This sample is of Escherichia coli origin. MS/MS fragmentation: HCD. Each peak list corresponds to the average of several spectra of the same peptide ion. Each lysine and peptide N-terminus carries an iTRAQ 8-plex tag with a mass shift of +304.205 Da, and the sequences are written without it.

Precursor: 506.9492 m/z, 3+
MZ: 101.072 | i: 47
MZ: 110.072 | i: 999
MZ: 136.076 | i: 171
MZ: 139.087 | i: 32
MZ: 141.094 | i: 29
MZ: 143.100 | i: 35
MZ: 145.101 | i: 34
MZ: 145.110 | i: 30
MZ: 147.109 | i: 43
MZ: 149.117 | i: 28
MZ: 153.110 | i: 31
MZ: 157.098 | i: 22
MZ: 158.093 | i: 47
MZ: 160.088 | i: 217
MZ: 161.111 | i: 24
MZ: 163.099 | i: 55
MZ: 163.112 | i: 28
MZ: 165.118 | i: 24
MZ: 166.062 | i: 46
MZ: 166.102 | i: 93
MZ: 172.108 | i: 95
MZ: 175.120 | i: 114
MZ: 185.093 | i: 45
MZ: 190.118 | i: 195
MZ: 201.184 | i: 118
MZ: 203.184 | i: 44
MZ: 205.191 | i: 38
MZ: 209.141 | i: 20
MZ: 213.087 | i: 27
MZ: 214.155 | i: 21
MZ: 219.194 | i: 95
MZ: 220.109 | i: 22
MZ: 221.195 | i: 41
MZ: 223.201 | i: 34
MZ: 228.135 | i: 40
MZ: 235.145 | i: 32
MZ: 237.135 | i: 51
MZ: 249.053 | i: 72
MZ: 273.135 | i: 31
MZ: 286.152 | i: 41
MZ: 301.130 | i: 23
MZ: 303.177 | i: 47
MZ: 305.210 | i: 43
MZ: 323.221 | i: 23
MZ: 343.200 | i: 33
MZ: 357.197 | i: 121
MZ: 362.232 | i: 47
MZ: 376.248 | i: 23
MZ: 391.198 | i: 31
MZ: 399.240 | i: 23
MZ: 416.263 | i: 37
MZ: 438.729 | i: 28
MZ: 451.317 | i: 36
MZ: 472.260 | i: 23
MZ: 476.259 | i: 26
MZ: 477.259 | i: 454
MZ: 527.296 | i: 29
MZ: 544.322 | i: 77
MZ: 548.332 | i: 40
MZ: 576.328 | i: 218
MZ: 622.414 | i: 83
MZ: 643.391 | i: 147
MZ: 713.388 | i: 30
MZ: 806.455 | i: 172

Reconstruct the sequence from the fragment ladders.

A precursor at m/z 506.9492 with charge 3+ means a neutral mass of 1517.826 Da.

From a start of water plus a proton (19.018), the y ions read from the C-terminal end:
y1 175.120: +156.102 = R
y 303.177: +128.057 = a gap (could be Q, or A + G, in either order)
y 416.263: +113.086 = L/I
y 544.322: +128.059 = Q
y 643.391: +99.069 = V
y 806.455: +163.064 = Y
From the last y ion to the intact peptide (MH+): 712.38 = a stretch of undetermined residues

With a proton (1.007) as the starting point, the b ladder from the N-terminus reads:
b1 362.232: +361.225 = G with the terminal +304.21
b2 477.259: +115.027 = D
b3 576.328: +99.069 = V
b4 713.388: +137.060 = H

Partial sequence: GDVHYVQL[128.057 Da]R. L is written for L/I.

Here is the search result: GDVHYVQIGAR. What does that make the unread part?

- GA: calculated 128.059, observed 128.057
Calculated mass 1517.826 Da; observed 1517.826 Da.

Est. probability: 99%
Explained peaks: 101.072 -> imm Q, 110.072 -> imm H, 136.076 -> imm Y, 158.093 -> y_1-NH3, 175.120 -> y_1, 209.141 -> internal VH-CO, 228.135 -> internal VQ, 237.135 -> internal VH, 273.135 -> internal HY-CO, 286.152 -> y_3-NH3, 301.130 -> internal HY, 303.177 -> y_3, 305.210 -> whole tag, 357.197 -> b_4²⁺, 362.232 -> b_1, 391.198 -> internal YVQ, 399.240 -> y_4-NH3, 416.263 -> y_4, 438.729 -> b_5²⁺, 472.260 -> y_8²⁺, 477.259 -> b_2, 527.296 -> y_5-NH3, 544.322 -> y_5, 548.332 -> a_3, 576.328 -> b_3, 643.391 -> y_6, 713.388 -> b_4, 806.455 -> y_7